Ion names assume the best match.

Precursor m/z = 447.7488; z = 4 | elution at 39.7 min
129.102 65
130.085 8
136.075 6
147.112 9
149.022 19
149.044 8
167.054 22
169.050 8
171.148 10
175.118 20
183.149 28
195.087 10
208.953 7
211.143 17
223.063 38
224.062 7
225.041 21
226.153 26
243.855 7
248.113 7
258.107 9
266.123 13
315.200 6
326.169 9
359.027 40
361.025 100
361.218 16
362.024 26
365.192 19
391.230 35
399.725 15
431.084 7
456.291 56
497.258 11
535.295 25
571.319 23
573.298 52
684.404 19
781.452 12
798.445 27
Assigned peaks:
175.12: y1+
195.09: b2+
248.11: b3-H2O+
266.12: b3+
326.17: internal EVP
361.22: y3+
365.19: b4+
399.73: y7++
535.30: b6+
573.30: y5+
798.45: y7+
Likeliest peptide: HGAVLGVQEVPKPDVSR (high)
Calculated monoisotopic mass: 1786.9690 Da | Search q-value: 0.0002 | Organism: Nitrospira moscoviensis | Observed mass: 1786.966 Da | Residues the ladder does not order: H1-G2, L5-G6, V7-V10, P11-K12, P13-D14, V15-S16

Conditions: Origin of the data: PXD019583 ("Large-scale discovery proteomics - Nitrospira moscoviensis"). The specimen is from Nitrospira moscoviensis. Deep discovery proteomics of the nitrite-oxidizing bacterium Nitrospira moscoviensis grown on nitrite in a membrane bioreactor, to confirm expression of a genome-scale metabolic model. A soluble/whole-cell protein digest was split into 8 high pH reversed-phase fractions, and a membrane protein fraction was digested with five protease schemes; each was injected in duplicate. Digest: trypsin. Instrument: Q Exactive.